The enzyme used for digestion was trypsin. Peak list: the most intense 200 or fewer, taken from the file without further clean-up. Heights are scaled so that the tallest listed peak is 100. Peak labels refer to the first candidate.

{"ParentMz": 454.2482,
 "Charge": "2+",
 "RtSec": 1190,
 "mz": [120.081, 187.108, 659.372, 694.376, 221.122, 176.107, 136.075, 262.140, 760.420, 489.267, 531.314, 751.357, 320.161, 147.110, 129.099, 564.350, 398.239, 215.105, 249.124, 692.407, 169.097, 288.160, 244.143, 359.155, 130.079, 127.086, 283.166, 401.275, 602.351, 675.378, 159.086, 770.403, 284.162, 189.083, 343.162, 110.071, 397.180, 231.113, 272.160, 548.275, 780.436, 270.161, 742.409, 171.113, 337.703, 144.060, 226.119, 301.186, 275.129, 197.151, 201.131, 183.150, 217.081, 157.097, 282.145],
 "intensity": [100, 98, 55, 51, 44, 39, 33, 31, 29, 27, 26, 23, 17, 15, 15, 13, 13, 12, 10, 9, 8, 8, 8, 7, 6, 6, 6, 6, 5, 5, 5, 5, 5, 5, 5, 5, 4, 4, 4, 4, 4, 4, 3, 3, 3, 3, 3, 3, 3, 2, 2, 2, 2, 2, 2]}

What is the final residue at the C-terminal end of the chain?
Lysine (K).

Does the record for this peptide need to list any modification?
No.

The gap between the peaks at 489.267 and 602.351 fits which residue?
The spacing of 113.084 matches leucine or isoleucine (L/I), whose residue mass is 113.084.

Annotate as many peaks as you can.
262.140 y2, 489.267 y4, 602.351 y5, 659.372 y6, 760.420 y7, 249.124 b2, 359.155 y3-NH3, 742.409 y7-H2O, 231.113 b2-H2O, 272.160 internal TGI, 343.162 internal LND, 398.239 internal GILN, 120.081 immonium F

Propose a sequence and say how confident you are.
FTGILNDK [confident, 99%]

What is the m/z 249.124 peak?
The peak at m/z 249.124 is the ion b2, which here means the first 2 residues (FT), charge 1+.

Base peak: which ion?
m/z 120.081 is identified as immonium F, representing the immonium ion of phenylalanine.

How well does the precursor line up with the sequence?
Theoretical m/z = 454.2478, thus error = +0.8 ppm.